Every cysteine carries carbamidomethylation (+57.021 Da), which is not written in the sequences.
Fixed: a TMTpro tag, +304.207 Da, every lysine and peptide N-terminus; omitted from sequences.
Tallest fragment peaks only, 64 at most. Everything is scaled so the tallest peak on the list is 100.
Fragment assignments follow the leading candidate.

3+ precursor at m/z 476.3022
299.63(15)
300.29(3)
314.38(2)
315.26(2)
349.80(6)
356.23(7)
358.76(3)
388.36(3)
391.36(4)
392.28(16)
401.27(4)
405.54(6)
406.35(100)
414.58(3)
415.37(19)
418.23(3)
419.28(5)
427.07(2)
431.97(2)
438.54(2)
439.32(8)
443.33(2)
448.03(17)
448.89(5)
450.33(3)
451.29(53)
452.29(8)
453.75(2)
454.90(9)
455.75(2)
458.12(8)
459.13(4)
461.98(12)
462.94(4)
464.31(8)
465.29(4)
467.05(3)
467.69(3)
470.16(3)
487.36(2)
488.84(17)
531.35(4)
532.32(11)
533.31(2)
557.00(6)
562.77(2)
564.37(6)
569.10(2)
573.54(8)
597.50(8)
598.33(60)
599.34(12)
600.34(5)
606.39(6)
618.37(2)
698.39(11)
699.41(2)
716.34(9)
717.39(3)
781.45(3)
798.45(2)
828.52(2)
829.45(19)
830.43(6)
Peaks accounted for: y1 +K = 451.29, y2 +F = 598.33, y2(2+) = 299.63, y4 +SL = 798.45, b1 +N = 419.28, b2 +L = 532.32, b4 +PS = 716.34, b5 +L = 829.45, b5(2+) = 415.37, b6(2+) +F = 488.84, b4-H2O = 698.39, b5-H2O(2+) = 406.35, y1 iso1 = 452.29, b2 iso1 = 533.31, y2 iso1 = 599.34, b4-H2O iso1 = 699.41, b4 iso1 = 717.39, b5 iso1 = 830.43
Putative peptide: NLPSLFK
Probability: 99%
Modified residues: only the fixed ones
Elemental formula: C55[13C]14H113N11[15N]4O16
Calculated monoisotopic mass: 1425.8841 Da
Error: +0.5 ppm
Intensity explained: 62%
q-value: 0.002
Protein match: Exportin-5 (XPO5, Q9HAV4)
Protein's organism: Homo sapiens

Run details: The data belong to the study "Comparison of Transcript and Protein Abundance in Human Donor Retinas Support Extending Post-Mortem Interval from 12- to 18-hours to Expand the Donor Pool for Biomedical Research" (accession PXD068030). Sample source (organism): Homo sapiens. The sample: material: retina (macular punch inferior to fovea); mixed in multiplex: post-mortem interval 12 h and 18 h, 7 donors; fraction: high pH fraction 35% acetonitrile. Protein cleavage by trypsin. How were the spectra acquired? On Orbitrap Eclipse, using CID. Fragment masses are of low resolution, good to about 0.5 m/z.